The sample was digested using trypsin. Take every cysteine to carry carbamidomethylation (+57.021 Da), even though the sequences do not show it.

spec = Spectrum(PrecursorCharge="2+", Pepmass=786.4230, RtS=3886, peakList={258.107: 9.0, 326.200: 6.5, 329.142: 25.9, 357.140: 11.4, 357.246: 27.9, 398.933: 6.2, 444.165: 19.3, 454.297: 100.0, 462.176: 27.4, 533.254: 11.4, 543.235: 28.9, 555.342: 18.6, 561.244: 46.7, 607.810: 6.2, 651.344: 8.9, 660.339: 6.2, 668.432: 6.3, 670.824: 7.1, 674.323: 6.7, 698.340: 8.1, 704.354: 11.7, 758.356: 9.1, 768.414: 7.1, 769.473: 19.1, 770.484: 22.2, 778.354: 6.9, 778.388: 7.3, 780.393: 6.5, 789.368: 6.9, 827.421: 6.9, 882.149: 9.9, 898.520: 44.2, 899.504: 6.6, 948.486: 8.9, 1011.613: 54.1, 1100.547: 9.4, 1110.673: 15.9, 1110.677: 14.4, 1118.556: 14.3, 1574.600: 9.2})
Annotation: 258.107 is b3-H2O, 329.142 is b4-H2O, 357.246 is y3, 444.165 is b5-H2O, 454.297 is y4, 462.176 is b5, 533.254 is a6, 543.235 is b6-H2O, 555.342 is y5, 561.244 is b6, 668.432 is y6, 674.323 is b7, 769.473 is y7, 898.520 is y8, 1011.613 is y9, 1100.547 is b11-H2O, 1110.677 is y10, 1118.556 is b11
Peptide: SSTADVLETLTPPIK 0.99
Matched intensity: 71% | Bond coverage: 8 of 14 | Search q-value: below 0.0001 | Measured neutral mass: 1570.831 Da | Stretches of unproven order: S1-D5, P13-K15